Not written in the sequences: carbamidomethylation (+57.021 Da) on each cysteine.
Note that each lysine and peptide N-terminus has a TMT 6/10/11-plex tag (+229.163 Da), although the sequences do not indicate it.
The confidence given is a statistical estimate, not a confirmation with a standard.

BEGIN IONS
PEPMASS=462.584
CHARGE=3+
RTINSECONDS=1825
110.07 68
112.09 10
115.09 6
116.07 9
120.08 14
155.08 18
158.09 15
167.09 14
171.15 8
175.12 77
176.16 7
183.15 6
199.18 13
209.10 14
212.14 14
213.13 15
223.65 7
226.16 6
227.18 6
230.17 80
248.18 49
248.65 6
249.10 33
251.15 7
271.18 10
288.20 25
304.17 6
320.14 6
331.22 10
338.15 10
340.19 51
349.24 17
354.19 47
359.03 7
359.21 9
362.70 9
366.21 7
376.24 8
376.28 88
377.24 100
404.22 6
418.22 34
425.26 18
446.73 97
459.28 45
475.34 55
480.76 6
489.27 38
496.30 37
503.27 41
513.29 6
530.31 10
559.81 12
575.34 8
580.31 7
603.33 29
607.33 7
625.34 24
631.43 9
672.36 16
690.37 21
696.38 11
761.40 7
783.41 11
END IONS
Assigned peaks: 175.12 [y1 +R]; 288.20 [y2 +I]; 425.26 [y3 +H]; 213.13 [y3^2]; 496.30 [y4 +A]; 248.65 [y4^2]; 625.34 [y5 +E]; 696.38 [y6 +A]; 783.41 [y7 +S]; 377.24 [b1 +F]; 603.33 [b3 +PE]; 690.37 [b4 +S]; 761.40 [b5 +A]; 158.09 [y1-17]; 271.18 [y2-17]; 607.33 [y5-18]; 304.17 [y5-18^2]; 672.36 [b4-18]; 349.24 [a1]; 575.34 [a3]; 320.14 [internal EAH-18]; 338.15 [internal EAH]; 110.07 [imm H]; 112.09 [imm R-17]; 120.08 [imm F]; 230.17 [tag ion]
Hits:
1) FPESAEAHIR (99%)
Mods: only the fixed ones; Elemental formula: C59[13C]4H97N16[15N]O18; Calculated monoisotopic mass: 1384.7302 Da; Matched intensity: 44%; Cleavages seen: 8 of 9; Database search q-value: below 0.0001; Measured neutral mass: 1384.730 Da; Stretches of unproven order: P2-E3

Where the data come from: The sample comes from Synechococcus elongatus PCC 7942 = FACHB-805. Proteomic analysis of a Synechococcus elongatus PCC 7942 strain engineered for inducible sucrose secretion, to see how sucrose export changes the proteome. Samples were TMT-labelled and pooled, so the single run holds several conditions mixed together. Recorded for this sample: strain: PCC 7942. Proteolysis: trypsin. Spectrometer: Q Exactive HF.